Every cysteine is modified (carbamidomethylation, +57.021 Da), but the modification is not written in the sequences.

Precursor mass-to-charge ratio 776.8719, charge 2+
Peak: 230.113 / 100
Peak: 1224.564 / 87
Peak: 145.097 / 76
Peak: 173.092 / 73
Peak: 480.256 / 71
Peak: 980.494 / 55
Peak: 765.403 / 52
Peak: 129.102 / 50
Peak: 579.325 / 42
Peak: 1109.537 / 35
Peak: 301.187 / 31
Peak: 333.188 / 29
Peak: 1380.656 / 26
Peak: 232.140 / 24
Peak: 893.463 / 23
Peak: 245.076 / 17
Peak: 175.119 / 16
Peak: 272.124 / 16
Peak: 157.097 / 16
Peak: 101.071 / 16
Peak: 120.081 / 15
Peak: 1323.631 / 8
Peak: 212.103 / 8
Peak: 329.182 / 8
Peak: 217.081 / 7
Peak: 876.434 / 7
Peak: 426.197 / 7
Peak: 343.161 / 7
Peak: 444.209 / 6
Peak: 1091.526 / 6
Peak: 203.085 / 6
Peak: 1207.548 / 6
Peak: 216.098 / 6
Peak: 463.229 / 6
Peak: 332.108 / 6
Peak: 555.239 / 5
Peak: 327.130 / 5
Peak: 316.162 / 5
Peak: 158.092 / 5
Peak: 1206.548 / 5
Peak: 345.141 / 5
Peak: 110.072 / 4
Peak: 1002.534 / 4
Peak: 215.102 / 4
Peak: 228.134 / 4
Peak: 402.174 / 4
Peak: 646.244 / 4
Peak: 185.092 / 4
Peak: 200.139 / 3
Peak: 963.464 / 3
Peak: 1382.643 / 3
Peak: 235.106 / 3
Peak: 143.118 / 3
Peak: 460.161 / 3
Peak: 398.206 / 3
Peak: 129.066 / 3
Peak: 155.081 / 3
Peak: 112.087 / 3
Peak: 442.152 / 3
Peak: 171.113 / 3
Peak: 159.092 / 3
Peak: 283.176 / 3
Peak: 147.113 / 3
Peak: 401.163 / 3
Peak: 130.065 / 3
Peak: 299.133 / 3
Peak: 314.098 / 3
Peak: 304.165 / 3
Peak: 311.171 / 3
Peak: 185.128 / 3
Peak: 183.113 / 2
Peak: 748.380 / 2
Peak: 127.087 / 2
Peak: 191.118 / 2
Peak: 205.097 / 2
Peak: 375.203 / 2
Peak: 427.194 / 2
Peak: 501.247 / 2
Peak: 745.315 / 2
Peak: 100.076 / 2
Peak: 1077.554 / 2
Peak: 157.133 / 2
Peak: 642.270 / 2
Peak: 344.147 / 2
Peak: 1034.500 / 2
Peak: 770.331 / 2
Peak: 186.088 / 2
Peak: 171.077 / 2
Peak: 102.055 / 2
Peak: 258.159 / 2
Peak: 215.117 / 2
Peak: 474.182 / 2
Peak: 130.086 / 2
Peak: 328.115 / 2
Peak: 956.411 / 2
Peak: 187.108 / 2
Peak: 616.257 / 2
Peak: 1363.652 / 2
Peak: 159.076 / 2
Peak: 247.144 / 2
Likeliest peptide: TAGVDESQWVFTGR
Match confidence: 99%
Molecular formula: C68H101N19O23 | Monoisotopic mass: 1551.7318 Da | Share of listed intensity explained: 91% | Protein match: Dihydroxy-acid dehydratase 1 (ilvD1, Q7WQA2) | Residues: 441-454 | Residues whose order the peaks leave open: T1-A2
Identified fragments: 175.119: y1 | 232.140: y2 | 333.188: y3 | 480.256: y4 | 579.325: y5 | 765.403: y6 | 893.463: y7 | 980.494: y8 | 1109.537: y9 | 1224.564: y10 | 1323.631: y11 | 1380.656: y12 | 173.092: b2 | 230.113: b3 | 329.182: b4 | 444.209: b5 | 158.092: y1-NH3 | 215.117: y2-NH3 | 316.162: y3-NH3 | 463.229: y4-NH3 | 748.380: y6-NH3 | 876.434: y7-NH3 | 963.464: y8-NH3 | 1091.526: y9-H2O | 1206.548: y10-H2O | 155.081: b2-H2O | 212.103: b3-H2O | 311.171: b4-H2O | 426.197: b5-H2O | 555.239: b6-H2O | 642.270: b7-H2O | 770.331: b8-H2O | 956.411: b9-H2O | 145.097: a2 | 301.187: a4 | 129.066: AG internal | 129.102: GV-CO internal | 157.097: GV internal | 159.076: TG internal | 187.108: VD-CO internal | 215.102: VD internal | 216.098: SQ internal | 217.081: ES internal | 228.134: AGV internal | 245.076: DE internal | 247.144: VF internal | 272.124: GVD internal | 314.098: DES-H2O internal | 327.130: ESQ-H2O internal | 332.108: DES internal | 343.161: AGVD internal | 344.147: VDE internal | 345.141: ESQ internal | 401.163: GVDE internal | 402.174: SQW internal | 501.247: SQWV internal | 101.071: Imm-Q | 102.055: Imm-E | 112.087: Imm-R-NH3 | 120.081: Imm-F | 159.092: Imm-W | 1207.548: y10-H2O isotope

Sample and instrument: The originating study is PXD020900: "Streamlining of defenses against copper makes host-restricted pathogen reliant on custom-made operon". Species sampled: Bordetella bronchiseptica. The sample: material: cells; medium: Stainer-Scholte medium. Digest: trypsin. Instrument for these spectra: Q Exactive.